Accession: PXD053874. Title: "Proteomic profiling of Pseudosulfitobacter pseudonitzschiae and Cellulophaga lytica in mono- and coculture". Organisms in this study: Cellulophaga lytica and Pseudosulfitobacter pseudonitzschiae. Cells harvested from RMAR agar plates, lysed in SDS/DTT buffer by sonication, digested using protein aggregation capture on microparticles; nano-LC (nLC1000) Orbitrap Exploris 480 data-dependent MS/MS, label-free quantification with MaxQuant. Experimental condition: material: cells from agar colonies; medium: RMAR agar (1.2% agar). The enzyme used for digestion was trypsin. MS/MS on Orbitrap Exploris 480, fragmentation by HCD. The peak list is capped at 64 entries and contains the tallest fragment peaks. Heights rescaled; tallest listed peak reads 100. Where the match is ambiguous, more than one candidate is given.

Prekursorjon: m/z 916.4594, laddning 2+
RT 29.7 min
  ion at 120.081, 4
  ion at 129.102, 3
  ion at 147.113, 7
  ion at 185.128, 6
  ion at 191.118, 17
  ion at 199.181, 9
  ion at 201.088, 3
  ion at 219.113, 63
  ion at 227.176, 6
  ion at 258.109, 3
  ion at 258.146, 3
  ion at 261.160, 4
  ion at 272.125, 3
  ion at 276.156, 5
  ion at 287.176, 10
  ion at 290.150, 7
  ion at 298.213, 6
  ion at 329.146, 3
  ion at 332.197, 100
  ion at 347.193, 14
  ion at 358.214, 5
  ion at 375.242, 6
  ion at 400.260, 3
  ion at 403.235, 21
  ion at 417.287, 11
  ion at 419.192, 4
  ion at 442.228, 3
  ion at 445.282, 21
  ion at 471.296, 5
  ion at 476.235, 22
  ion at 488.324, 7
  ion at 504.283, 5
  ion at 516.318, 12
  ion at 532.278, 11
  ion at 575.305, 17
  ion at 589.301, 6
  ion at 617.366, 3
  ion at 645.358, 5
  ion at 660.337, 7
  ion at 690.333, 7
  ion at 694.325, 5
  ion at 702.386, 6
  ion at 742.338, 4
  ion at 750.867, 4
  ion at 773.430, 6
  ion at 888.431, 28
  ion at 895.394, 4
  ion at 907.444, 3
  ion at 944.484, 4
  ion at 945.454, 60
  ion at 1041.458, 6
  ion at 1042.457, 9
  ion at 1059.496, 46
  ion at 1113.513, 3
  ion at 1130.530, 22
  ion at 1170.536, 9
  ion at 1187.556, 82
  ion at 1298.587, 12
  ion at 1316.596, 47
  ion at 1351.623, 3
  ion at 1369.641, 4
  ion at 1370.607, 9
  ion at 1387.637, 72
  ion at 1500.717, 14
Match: AFLIAEGANGPTDVEAEK
Conf.: 99%
Elemental formula: C80H126N20O29
Theoretical neutral mass: 1830.9000 Da
Error: +2.3 ppm
Protein's organism: Cellulophaga lytica
Residues the ladder does not order: A1-F2, P11-T12
Identified fragments: 332.197: b3, 1187.556: y12, 1387.637: y14, 219.113: b2, 945.454: y9, 1316.596: y13, 1059.496: y10, 888.431: y8, 1130.530: y11, 476.235: y4, 445.282: b4, 575.305: y5, 191.118: a2, 347.193: y3, 1500.717: y15, 516.318: b5, 1298.587: y13-H2O, 417.287: a4, 1170.536: y12-NH3, 199.181: int LI-CO, 1370.607: y14-NH3, 690.333: y6, 147.113: y1, 488.324: a5, 702.386: b7, 185.128: int IA, 227.176: int LI, 298.213: int LIA, 645.358: b6, 276.156: y2, 694.325: y14++, 944.484: b10, 120.081: immonium F, 750.867: y15++, 261.160: int FL, 329.146: int AEGA, 258.146: y2-H2O, 201.088: int AE, 617.366: a6, 258.109: int AEG, 129.102: y1-H2O, 1113.513: y11-NH3